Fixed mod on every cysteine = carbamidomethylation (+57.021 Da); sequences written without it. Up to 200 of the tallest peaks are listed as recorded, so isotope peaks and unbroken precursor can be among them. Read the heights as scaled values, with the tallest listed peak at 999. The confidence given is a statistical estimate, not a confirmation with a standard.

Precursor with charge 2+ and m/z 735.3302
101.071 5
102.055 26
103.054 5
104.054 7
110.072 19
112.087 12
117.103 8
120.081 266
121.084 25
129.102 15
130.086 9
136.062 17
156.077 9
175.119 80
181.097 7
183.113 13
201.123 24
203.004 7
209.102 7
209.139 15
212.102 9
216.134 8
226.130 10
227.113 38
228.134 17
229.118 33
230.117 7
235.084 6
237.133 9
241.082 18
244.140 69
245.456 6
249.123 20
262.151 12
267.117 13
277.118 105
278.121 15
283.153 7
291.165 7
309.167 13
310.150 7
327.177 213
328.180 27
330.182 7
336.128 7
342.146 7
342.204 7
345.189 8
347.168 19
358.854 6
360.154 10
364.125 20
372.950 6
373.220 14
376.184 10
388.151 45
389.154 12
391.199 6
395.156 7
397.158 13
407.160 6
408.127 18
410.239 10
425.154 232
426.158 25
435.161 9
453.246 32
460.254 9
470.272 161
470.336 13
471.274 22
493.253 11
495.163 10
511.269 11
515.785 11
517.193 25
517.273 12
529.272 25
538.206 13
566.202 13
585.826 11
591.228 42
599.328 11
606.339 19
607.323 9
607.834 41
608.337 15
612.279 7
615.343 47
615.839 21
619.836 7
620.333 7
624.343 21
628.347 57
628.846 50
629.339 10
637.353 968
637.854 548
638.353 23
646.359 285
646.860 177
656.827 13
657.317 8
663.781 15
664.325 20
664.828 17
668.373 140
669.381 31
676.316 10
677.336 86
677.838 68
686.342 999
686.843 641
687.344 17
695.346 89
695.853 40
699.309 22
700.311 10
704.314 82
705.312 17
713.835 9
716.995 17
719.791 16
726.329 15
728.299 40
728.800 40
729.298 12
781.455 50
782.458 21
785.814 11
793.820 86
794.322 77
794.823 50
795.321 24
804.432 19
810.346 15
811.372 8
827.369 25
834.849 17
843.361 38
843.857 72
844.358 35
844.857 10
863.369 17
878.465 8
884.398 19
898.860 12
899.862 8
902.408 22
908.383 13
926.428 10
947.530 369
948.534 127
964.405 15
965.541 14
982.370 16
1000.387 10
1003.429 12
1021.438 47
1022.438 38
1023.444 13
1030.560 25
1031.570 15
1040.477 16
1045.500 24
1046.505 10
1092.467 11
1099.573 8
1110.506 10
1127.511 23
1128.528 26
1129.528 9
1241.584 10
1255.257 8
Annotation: y1 +R at 175.119, y3 +PT at 373.220, y4 +P at 470.272, y6 +PT at 668.373, y7 +L at 781.455, y9 +PS[+79.9663] at 1045.500, b2 +SR at 244.140, b3 +T[+79.9663] at 425.154, b8 at 1000.387, y4-17 at 453.246, y9-98 at 947.530, b2-18 at 226.130, b2-17 at 227.113, b3-98 at 327.177, b3-17 at 408.127, b5-98 at 591.228, b6-98 at 704.314, b8-98 at 902.408, b8-18 at 982.370, a3 at 397.158, p-98^2 at 686.342, p-18^2 at 726.329, immonium R-17 at 112.087, b3-98 isotope at 328.180, b3 isotope at 426.158, y4 isotope at 471.274, y6 isotope at 669.381, p-98^2 isotope at 686.843, p-98^2 2nd isotope at 687.344, b6-98 isotope at 705.312, y7 isotope at 782.458, y9-98 isotope at 948.534, y9 isotope at 1046.505
Sequence: SRT[+79.9663]PS[+79.9663]LPTPPTR
Certainty: near certain
Mods: phosphorylation on T3 and phosphorylation on S5; Theoretical neutral mass: 1468.6477 Da; Precursor error: -1.2 ppm; Intensity explained: 42%; Backbone bonds with an ion: 7 of 11; From protein: Microtubule-associated protein tau (MAPT, P10636); Order not fixed by the main ion series: S1-R2, P4-S5, P7-T8, P10-T11

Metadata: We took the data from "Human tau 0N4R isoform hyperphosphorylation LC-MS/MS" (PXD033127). The sample derives from Homo sapiens. Experimental condition: material: recombinant tau 0N4R protein; genotype: wild type tau; treatment: PKA then SAPK4 phosphorylation. Peptides were generated by digestion with trypsin. Mass spectrometer used: Q Exactive.